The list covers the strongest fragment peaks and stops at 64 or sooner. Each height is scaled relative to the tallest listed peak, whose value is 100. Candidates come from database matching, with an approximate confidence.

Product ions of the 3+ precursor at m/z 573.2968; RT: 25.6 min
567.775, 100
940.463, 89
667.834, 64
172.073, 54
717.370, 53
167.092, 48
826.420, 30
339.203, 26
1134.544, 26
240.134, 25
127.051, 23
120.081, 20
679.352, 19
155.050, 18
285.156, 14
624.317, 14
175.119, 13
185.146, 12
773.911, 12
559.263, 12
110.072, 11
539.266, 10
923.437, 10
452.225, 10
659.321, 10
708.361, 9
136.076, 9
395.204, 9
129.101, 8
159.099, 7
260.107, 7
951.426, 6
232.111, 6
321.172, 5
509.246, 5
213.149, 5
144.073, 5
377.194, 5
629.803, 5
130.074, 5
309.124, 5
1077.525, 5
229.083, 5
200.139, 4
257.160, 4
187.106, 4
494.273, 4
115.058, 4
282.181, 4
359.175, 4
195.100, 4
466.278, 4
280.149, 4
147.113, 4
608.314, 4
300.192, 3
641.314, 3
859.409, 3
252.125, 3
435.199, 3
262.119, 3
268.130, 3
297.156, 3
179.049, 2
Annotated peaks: {"y1 +R": 175.119, "y3 +NY": 452.225, "y5 +NI": 679.352, "y6 +F": 826.420, "y7 +N": 940.463, "y8 +H[Carbamidomethyl]": 1134.544, "y8²⁺": 567.775, "y9²⁺ +I": 624.317, "y10²⁺ +S": 667.834, "y11²⁺ +V": 717.370, "y12²⁺ +L": 773.911, "b2 +GN": 172.073, "b3 +L": 285.156, "y3-NH3": 435.199, "y7-NH3": 923.437, "y8-NH3²⁺": 559.263, "y10-NH3²⁺": 659.321, "y11-H2O²⁺": 708.361, "b3-NH3": 268.130, "a3": 257.160, "internal NF": 262.119, "internal LVS-H2O": 282.181, "internal LVS": 300.192, "internal SIH[Carbamidomethyl]-H2O": 377.194, "internal SIH[Carbamidomethyl]": 395.204, "internal VSIH[Carbamidomethyl]": 494.273, "internal SIH[Carbamidomethyl]N": 509.246, "Imm-H": 110.072, "Imm-F": 120.081, "Imm-Y": 136.076}
Shortlist: {"GNLVSIH[Carbamidomethyl]NFNINYR": "75%"}
Neutral mass: 1716.869 Da

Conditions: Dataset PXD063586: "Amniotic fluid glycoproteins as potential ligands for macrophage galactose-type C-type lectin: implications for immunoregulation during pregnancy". This sample is of Homo sapiens origin. The sample: material: amniotic fluid. Protease used: trypsin. Note that the instrument was Orbitrap Exploris 480.